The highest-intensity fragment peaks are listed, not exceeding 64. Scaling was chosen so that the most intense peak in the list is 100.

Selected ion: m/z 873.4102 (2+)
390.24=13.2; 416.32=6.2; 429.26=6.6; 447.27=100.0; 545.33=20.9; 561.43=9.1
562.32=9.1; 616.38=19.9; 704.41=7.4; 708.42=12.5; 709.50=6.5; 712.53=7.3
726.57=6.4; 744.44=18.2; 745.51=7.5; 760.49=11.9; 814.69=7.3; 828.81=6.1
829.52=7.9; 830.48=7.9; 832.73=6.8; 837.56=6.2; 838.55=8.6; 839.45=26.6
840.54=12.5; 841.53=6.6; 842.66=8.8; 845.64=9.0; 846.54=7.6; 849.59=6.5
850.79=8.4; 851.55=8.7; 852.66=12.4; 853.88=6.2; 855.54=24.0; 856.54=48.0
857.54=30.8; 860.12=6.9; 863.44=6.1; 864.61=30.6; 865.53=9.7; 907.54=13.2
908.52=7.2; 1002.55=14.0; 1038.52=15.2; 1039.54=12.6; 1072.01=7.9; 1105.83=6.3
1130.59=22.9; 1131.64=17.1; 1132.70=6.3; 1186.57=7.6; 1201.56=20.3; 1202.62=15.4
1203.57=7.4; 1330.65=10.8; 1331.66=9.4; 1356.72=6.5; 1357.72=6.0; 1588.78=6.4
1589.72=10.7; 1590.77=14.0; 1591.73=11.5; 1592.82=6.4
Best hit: [+229.1629]-WEYMYQPEAGSR (very high)
Mods: a TMT 6/10/11-plex tag on the N-terminus | Chemical formula: C76[13C]4H113N18[15N]O23S | Theoretical neutral mass: 1744.8082 Da | Precursor mass error: -1.3 ppm | Explained intensity: 41% | Bonds covered: 7 of 11 | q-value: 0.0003 | Order not shown by the fragments: P7-E8, A9-R12
Marked peaks: 390.24 y4 | 416.32 b1 | 545.33 b2 | 616.38 y6 | 708.42 b3 | 709.50 b3 13C | 744.44 y7 | 745.51 y7 13C | 839.45 b4 | 840.54 b4 13C | 864.61 p-H2O^2 | 907.54 y8 | 908.52 y8 13C | 1002.55 b5 | 1038.52 y9 | 1039.54 y9 13C | 1130.59 b6 | 1131.64 b6 13C | 1201.56 y10 | 1202.62 y10 13C | 1330.65 y11 | 1331.66 y11 13C | 1356.72 b8 | 1357.72 b8 13C

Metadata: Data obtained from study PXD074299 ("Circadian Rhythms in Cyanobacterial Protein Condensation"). The origin of the sample is Synechococcus elongatus PCC 7942 = FACHB-805. Sample details: strain: PCC 7942; time: dawn; extract: insoluble pellet fraction. The peptides result from digestion with trypsin. Spectra were acquired by CID fragmentation; the instrument was Orbitrap Fusion Lumos. Fragment tolerance: 0.5 m/z.